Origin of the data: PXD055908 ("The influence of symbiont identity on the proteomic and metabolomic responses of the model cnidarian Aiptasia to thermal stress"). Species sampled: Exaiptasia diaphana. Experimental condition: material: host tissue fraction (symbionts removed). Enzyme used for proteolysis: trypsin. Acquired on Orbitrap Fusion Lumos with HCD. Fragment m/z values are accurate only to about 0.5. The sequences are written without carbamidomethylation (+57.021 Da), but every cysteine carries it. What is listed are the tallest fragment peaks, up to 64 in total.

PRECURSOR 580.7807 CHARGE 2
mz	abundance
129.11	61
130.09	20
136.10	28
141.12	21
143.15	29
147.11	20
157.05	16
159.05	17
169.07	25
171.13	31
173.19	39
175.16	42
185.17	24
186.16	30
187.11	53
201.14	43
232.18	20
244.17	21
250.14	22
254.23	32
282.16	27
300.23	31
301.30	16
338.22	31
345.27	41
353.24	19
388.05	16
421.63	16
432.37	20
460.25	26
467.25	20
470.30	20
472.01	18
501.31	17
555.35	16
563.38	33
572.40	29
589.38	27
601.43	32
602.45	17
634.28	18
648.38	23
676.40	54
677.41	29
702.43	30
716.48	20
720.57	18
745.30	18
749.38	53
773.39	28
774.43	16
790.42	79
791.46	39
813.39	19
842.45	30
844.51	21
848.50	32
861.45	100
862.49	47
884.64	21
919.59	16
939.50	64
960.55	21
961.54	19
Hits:
  EGIANSEDIGR (prob. 99%)
Mass error: -0.1 ppm
Share of listed intensity explained: 41%
Backbone bonds with an ion: 9 of 10
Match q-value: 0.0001
Protein match: Spectrin alpha chain (A0A913XIN2)
Residues: 1942-1952
Species: Exaiptasia diaphana
Stretches of unproven order: E1-G2
Assigned peaks:
157.05 y1-H2O
159.05 a2
169.07 b2-H2O
175.16 y1
187.11 b2
232.18 y2
282.16 b3-H2O
300.23 b3
345.27 y3
353.24 b4-H2O
460.25 y4
467.25 b5-H2O
555.35 b6-NH3
589.38 y5
676.40 y6
677.41 y6 13C
773.39 y7-NH3
774.43 y7-NH3 13C
790.42 y7
791.46 y7 13C
861.45 y8
862.49 y8 13C